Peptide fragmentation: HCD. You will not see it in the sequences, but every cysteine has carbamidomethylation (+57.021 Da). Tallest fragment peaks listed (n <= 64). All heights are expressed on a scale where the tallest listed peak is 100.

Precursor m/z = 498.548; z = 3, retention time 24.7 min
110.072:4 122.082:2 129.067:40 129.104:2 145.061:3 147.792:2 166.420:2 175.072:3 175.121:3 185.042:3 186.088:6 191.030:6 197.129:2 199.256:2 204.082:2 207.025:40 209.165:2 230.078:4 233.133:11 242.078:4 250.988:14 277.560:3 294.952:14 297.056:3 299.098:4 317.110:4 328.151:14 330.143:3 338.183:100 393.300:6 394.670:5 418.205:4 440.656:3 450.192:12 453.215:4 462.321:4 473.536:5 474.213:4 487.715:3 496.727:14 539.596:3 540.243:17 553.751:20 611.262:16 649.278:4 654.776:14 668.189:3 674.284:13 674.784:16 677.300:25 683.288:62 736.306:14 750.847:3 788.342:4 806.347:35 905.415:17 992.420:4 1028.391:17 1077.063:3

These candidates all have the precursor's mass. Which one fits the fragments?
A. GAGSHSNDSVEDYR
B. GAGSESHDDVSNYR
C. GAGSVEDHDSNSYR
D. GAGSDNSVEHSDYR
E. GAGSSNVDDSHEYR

Final answer: D, GAGSDNSVEHSDYR. The b and y ion matches total 8 for A, 7 for B, 7 for C, 14 for D and 8 for E.

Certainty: very high
Identified fragments: H immonium 110.072, b2 129.067, internal GS 145.061, y1 175.121, b3 186.088, internal DN 230.078, internal SDN-H2O 299.098, internal SDN 317.110, y2 338.183, y6-H2O 2+ 394.670, y3 453.215, y8 2+ 496.727, y4 540.243, y9 2+ 553.751, y10 2+ 611.262, y11 2+ 654.776, y12-H2O 2+ 674.284, y12-H2O 2+ isotope 674.784, y5 677.300, y12 2+ 683.288, y6-H2O 788.342, y6 806.347, y7 905.415